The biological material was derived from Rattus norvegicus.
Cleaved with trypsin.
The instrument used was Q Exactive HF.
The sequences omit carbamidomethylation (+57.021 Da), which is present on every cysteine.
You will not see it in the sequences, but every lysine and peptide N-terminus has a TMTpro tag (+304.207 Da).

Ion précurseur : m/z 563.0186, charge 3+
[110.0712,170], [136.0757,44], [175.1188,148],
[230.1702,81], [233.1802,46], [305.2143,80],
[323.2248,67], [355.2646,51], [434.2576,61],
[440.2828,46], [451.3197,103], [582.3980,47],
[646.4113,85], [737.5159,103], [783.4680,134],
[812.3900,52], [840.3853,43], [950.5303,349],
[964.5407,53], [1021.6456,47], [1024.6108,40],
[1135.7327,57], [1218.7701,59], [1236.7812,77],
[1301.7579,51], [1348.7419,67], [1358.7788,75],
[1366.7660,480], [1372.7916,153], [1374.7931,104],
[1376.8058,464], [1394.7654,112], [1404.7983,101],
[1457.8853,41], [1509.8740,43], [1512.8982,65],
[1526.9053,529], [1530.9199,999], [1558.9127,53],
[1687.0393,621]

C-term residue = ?
Arginine, i.e. R.

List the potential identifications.
1. KPSTITYLR	firm

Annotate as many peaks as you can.
  136.0757 immonium Y
  175.1188 y1
  305.2143 whole tag
  737.5159 b1
  950.5303 y8
  1135.7327 b5
  1218.7701 b6-H2O
  1236.7812 b6
  1687.0393 precursor

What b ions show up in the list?
b1, b5 and b6.

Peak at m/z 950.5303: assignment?
The peak at m/z 950.5303 is the ion y8, which here means the last 8 residues (PSTITYLR), charge 1+.